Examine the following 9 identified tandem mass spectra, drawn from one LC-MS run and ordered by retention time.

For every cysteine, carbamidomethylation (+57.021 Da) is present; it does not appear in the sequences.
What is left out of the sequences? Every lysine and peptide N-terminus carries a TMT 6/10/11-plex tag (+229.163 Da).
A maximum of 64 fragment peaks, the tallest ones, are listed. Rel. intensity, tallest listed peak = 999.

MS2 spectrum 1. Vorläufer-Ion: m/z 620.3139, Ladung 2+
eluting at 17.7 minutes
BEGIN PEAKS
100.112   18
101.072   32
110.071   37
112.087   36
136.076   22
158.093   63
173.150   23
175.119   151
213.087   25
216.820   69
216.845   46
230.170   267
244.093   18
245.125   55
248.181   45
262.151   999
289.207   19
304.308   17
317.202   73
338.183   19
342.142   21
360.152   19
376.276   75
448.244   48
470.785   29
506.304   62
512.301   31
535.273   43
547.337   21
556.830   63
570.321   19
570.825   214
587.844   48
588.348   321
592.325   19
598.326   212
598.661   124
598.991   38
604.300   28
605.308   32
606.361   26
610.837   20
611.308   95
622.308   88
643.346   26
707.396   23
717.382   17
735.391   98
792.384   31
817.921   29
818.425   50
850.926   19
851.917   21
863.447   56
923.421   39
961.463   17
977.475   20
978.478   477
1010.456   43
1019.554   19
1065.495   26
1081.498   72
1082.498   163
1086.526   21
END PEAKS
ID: SMSSLQDSR
Reliability: 0.99
Other possibilities: n/a
Chemical formula: C46[13C]4H87N14[15N]O19S
Precursor mass error: +0.4 ppm
Order taken from the database: none
Fragment annotation: 175.119 y1 +R, 262.151 y2 +S, 792.384 y7, 923.421 y8 +M, 317.202 b1 +S, 448.244 b2 +M, 535.273 b3 +S, 622.308 b4 +S, 735.391 b5 +L, 863.447 b6 +Q, 978.478 b7 +D, 158.093 y1-NH3, 245.125 y2-NH3, 360.152 y3-NH3, 604.300 b4-H2O, 717.382 b5-H2O, 289.207 a1, 707.396 a5, 611.308 precursor-H2O^2+, 244.093 QD internal, 101.072 Q immonium, 112.087 R-NH3 immonium, 230.170 whole tag

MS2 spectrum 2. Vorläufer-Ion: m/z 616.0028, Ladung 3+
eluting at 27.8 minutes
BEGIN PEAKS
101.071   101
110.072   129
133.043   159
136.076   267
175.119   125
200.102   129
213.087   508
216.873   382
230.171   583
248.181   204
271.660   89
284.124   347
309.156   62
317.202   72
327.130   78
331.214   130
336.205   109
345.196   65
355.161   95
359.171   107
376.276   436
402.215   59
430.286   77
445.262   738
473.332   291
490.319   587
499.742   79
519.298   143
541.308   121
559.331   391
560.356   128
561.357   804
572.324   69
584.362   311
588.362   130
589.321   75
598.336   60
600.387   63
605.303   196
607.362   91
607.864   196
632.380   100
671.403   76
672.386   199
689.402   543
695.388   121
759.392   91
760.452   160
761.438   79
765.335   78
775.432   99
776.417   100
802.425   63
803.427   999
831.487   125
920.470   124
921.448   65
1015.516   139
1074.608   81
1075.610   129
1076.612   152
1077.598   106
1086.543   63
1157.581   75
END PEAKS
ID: SQPFNPDAAQANK
Reliability: 0.99
Other possibilities: n/a
Chemical formula: C75[13C]8H130N20[15N]2O25
Precursor mass error: +4.3 ppm
Order taken from the database: P3-N5, P6-D7
Fragment annotation: 376.276 y1 +K, 490.319 y2 +N, 561.357 y3 +A, 760.452 y5 +AQ, 831.487 y6 +A, 317.202 b1 +S, 445.262 b2 +Q, 803.427 b5 +PFN, 1086.543 b8 +PDA, 1157.581 b9 +A, 671.403 y4-H2O, 672.386 y4-NH3, 775.432 a5, 284.124 PDA internal, 327.130 NPD internal, 355.161 PDAA internal, 359.171 PFN internal, 101.071 Q immonium, 230.171 whole tag

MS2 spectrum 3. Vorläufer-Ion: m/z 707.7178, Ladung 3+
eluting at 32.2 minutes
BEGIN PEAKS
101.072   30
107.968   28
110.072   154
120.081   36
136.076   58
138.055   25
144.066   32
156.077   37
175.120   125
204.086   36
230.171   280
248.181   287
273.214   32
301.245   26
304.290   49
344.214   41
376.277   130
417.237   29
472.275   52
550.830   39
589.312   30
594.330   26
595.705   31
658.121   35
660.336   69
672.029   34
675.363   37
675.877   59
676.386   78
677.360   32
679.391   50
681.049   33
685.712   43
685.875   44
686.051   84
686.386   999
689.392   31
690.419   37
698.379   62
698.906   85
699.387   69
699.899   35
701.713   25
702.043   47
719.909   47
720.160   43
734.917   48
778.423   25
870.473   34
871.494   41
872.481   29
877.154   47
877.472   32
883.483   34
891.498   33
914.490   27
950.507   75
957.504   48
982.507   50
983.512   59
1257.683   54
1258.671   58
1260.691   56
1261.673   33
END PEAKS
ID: NQMGPISPGKPM[+15.9949]FSR
Reliability: 0.90
Other possibilities: n/a
Chemical formula: C87[13C]8H155N23[15N]2O25S2
Precursor mass error: +1.8 ppm
Order taken from the database: M3-G4, P5-I6, P8-K10, P11-S14
Fragment annotation: 175.120 y1 +R, 344.214 b1 +N, 472.275 b2 +Q, 660.336 b4 +MG, 870.473 b6 +PI, 957.504 b7 +S, 734.917 b10^2+ +PGK, 589.312 y5-CH4SO, 686.386 precursor-CH4SO^3+, 701.713 precursor-H2O^3+, 702.043 precursor-NH3^3+, 101.072 Q immonium, 120.081 F immonium, 230.171 whole tag

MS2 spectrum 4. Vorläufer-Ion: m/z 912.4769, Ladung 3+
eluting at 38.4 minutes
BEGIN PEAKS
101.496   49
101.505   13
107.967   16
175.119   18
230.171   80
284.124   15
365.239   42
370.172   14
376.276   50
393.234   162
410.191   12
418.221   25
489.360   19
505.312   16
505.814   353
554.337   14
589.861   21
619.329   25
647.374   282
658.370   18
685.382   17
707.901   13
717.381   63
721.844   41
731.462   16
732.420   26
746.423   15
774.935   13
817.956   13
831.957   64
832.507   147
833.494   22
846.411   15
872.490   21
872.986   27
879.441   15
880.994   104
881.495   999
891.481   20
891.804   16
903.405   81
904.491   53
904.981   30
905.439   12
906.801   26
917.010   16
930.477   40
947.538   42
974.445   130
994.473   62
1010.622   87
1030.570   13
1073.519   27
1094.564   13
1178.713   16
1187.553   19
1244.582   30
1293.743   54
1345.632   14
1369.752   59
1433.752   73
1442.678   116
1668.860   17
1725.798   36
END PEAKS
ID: SRPVILDPADPTGNVAGGNQEGWR
Reliability: 0.99
Other possibilities: n/a
Chemical formula: C115[13C]4H188N35[15N]O38
Precursor mass error: +3.6 ppm
Order taken from the database: S1-D7, G17-E21, G22-W23
Fragment annotation: 175.119 y1 +R, 418.221 y3 +GW, 903.405 y8, 974.445 y9 +A, 1073.519 y10 +V, 1187.553 y11 +N, 1244.582 y12 +G, 1345.632 y13 +T, 1442.678 y14 +P, 721.844 y14^2+, 1725.798 y17 +PAD, 1010.622 b7, 505.814 b7^2+, 554.337 b8^2+ +P, 1178.713 b9 +A, 589.861 b9^2+, 1293.743 b10 +D, 647.374 b10^2+, 746.423 b12^2+ +PT, 774.935 b13^2+ +G, 831.957 b14^2+ +N, 881.495 b15^2+ +V, 917.010 b16^2+ +A, 872.490 b15-H2O^2+, 872.986 b15-NH3^2+, 906.801 precursor-NH3^3+, 284.124 DPA internal, 370.172 PTGN internal, 230.171 whole tag

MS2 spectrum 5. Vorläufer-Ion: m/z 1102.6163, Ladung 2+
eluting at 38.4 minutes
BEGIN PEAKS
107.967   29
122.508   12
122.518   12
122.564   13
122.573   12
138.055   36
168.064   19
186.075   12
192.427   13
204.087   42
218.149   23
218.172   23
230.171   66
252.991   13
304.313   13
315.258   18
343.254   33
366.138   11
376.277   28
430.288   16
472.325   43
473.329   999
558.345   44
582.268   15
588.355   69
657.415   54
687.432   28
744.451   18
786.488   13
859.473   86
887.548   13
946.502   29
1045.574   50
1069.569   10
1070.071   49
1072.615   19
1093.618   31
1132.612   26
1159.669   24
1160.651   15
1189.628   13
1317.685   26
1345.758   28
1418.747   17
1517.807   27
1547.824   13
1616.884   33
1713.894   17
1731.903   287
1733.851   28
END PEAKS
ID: LSQVSDSVSGQTVVDPK
Reliability: 0.99
Other possibilities: n/a
Chemical formula: C89[13C]8H164N22[15N]2O33
Precursor mass error: +3.6 ppm
Order taken from the database: none
Fragment annotation: 376.277 y1 +K, 473.329 y2 +P, 588.355 y3 +D, 687.432 y4 +V, 786.488 y5 +V, 887.548 y6 +T, 1072.615 y8 +GQ, 1159.669 y9 +S, 1345.758 y11 +SV, 1547.824 y13 +SD, 343.254 b1 +L, 430.288 b2 +S, 558.345 b3 +Q, 657.415 b4 +V, 744.451 b5 +S, 859.473 b6 +D, 946.502 b7 +S, 1045.574 b8 +V, 1132.612 b9 +S, 1189.628 b10 +G, 1317.685 b11 +Q, 1418.747 b12 +T, 1517.807 b13 +V, 1616.884 b14 +V, 1731.903 b15 +D, 1713.894 b15-H2O, 315.258 a1, 1093.618 precursor-H2O^2+, 230.171 whole tag

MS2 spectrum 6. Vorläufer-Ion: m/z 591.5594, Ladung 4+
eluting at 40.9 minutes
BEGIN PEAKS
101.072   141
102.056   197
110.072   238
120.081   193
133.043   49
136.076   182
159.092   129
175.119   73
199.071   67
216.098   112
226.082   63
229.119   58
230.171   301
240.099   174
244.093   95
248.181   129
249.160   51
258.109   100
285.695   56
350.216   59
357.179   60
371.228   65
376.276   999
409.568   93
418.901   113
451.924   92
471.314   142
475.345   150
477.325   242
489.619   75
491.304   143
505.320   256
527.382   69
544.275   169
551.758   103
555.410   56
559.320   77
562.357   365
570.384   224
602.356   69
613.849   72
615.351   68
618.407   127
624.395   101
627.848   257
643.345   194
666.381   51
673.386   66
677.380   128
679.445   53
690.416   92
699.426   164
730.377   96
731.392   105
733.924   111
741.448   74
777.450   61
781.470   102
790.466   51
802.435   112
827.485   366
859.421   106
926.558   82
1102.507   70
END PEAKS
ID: GPCVSENELGVGGTSQWK
Reliability: 0.99
Other possibilities: n/a
Chemical formula: C96[13C]8H165N25[15N]2O33S
Precursor mass error: +3.9 ppm
Order taken from the database: G1-C3, N7-E8, L9-T14
Fragment annotation: 376.276 y1 +K, 562.357 y2 +W, 690.416 y3 +Q, 777.450 y4 +S, 544.275 b3 +GPC, 643.345 b4 +V, 730.377 b5 +S, 859.421 b6 +E, 1102.507 b8 +NE, 673.386 y3-NH3, 615.351 a4, 216.098 GGT internal, 357.179 NEL internal, 101.072 Q immonium, 102.056 E immonium, 133.043 C(cam) immonium, 159.092 W immonium, 230.171 whole tag

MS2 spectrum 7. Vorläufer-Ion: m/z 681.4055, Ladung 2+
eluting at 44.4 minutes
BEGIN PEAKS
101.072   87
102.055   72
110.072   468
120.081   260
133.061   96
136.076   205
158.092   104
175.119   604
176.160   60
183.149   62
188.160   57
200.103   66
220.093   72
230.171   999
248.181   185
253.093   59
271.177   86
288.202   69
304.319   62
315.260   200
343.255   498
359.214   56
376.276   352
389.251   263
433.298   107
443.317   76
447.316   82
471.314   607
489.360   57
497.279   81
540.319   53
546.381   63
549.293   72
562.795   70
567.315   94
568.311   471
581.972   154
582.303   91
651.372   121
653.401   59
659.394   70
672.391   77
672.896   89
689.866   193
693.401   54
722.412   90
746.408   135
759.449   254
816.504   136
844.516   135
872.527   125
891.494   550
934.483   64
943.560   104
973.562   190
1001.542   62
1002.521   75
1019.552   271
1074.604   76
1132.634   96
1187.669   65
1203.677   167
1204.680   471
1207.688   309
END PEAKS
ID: LQPLYETLR
Reliability: 0.99
Other possibilities: n/a
Chemical formula: C60[13C]4H105N14[15N]O17
Precursor mass error: +3.5 ppm
Order taken from the database: P3-Y5
Fragment annotation: 175.119 y1 +R, 288.202 y2 +L, 389.251 y3 +T, 891.494 y7, 1019.552 y8 +Q, 343.255 b1 +L, 471.314 b2 +Q, 844.516 b5 +PLY, 973.562 b6 +E, 1074.604 b7 +T, 158.092 y1-NH3, 271.177 y2-NH3, 1001.542 y8-H2O, 1002.521 y8-NH3, 315.260 a1, 443.317 a2, 672.896 precursor-NH3^2+, 101.072 Q immonium, 102.055 E immonium, 136.076 Y immonium, 230.171 whole tag

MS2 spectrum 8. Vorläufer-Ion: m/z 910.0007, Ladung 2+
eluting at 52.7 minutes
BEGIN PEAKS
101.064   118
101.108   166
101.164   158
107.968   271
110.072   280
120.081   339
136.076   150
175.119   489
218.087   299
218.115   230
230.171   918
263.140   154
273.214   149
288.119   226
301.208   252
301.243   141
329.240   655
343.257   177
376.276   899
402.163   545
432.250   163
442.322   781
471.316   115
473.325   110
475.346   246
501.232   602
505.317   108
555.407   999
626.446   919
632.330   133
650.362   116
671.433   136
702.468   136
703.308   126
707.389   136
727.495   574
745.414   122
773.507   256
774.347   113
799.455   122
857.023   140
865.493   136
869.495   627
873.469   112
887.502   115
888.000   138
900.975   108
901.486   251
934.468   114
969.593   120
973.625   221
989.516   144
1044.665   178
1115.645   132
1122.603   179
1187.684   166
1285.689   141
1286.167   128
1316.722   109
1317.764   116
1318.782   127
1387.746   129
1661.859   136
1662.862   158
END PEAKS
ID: AMAELQELLTVSER
Reliability: 0.90
Other possibilities: n/a
Chemical formula: C75[13C]4H136N19[15N]O26S
Precursor mass error: +6.0 ppm
Order taken from the database: E7-E13
Fragment annotation: 175.119 y1 +R, 1316.722 y11, 1387.746 y12 +A, 301.208 b1 +A, 432.250 b2 +M, 632.330 b4 +AE, 745.414 b5 +L, 873.469 b6 +Q, 273.214 a1, 901.486 precursor-NH3^2+, 230.171 whole tag

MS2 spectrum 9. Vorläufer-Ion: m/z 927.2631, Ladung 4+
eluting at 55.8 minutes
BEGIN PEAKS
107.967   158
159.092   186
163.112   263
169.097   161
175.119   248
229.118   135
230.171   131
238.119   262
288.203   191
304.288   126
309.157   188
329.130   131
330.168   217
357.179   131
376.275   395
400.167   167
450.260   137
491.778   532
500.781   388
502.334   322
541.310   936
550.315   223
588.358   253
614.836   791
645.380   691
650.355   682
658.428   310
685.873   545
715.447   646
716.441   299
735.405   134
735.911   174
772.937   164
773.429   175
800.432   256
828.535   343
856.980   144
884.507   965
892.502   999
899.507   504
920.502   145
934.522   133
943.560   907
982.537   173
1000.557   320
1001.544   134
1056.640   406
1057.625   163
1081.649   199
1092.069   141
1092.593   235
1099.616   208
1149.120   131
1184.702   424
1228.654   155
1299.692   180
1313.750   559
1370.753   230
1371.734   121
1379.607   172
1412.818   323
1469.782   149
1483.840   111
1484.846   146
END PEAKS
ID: LELFVLHPPPGDPAAPACALLVWQPAAPGDK
Reliability: 0.90
Other possibilities: n/a
Chemical formula: C168[13C]8H271N39[15N]2O44S
Precursor mass error: +2.0 ppm
Order taken from the database: L1-H7, P8-D12, P13-A14, P16-A19, L20-Q24, P25-A27, P28-D30
Fragment annotation: 376.275 y1 +K, 645.380 y4 +PGD, 884.507 y7 +PAA, 1081.649 b7, 772.937 b12^2+, 856.980 b14^2+ +PA, 892.502 b15^2+ +A, 1092.069 b19^2+, 159.092 W immonium, 230.171 whole tag
Another precursor seems to contribute: TVASPDVTVEAAVEQIDIGGVTLLR, 3+, precursor 928.19. Ions: 175.119 y1, 288.203 y2, 502.334 y4, 588.358 b4, 658.428 y6, 715.447 y7, 800.432 b6, 828.535 y8, 899.507 b7, 943.560 y9, 1000.557 b8, 1056.640 y10, 1099.616 b9, 1184.702 y11, 1228.654 b10, 1299.692 b11, 1412.818 y13, 1483.840 y14

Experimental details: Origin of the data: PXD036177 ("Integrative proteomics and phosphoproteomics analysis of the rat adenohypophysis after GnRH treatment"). organism=Rattus norvegicus. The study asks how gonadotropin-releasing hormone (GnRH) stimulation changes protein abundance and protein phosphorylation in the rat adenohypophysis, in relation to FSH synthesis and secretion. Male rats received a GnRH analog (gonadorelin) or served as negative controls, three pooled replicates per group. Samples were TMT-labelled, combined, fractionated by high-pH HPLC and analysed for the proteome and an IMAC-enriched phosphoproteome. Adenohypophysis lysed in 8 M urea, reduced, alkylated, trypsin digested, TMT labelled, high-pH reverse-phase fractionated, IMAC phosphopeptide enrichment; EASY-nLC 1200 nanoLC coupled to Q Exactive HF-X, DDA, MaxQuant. Sample conditions: material: adenohypophysis; multiplexed conditions: negative control and GnRH (gonadorelin) treated. Peptides were generated by digestion with trypsin. MS/MS fragmentation: HCD.